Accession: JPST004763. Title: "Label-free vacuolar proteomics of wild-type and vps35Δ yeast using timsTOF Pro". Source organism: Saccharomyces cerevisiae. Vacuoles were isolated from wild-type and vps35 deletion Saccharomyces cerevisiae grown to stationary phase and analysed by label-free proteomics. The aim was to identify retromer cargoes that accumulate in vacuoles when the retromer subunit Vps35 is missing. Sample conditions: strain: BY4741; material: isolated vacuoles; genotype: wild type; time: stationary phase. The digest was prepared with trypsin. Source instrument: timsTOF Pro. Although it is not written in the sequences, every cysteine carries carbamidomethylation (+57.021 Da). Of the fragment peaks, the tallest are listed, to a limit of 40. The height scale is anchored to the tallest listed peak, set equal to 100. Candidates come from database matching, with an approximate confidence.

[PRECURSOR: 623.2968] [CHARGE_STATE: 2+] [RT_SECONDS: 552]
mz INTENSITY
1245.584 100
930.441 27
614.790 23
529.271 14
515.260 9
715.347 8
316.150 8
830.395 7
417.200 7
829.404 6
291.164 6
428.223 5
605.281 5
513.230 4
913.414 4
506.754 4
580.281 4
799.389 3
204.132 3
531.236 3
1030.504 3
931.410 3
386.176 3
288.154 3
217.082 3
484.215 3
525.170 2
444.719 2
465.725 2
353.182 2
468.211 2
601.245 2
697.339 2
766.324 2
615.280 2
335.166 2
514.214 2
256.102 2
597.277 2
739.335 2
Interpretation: SEVTNWTHSGK
Assignment confidence: 0.99
Modifications: none
Chemical formula: C53H80N16O19
Monoisotopic mass: 1244.5786 Da
Intensity explained: 83%
Bond coverage: 8 of 10
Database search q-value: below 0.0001
Protein's organism: Saccharomyces cerevisiae
Peak annotations: 204.132 [y2], 217.082 [b2], 288.154 [a3], 291.164 [y3], 316.150 [b3], 417.200 [b4], 428.223 [y4], 465.725 [y8^2], 506.754 [y9-NH3^2], 513.230 [b5-H2O], 514.214 [b5-NH3], 515.260 [y9^2], 529.271 [y5], 531.236 [b5], 614.790 [precursor-NH3^2], 697.339 [y6-H2O], 715.347 [y6], 829.404 [y7], 913.414 [y8-NH3], 930.441 [y8], 1245.584 [precursor]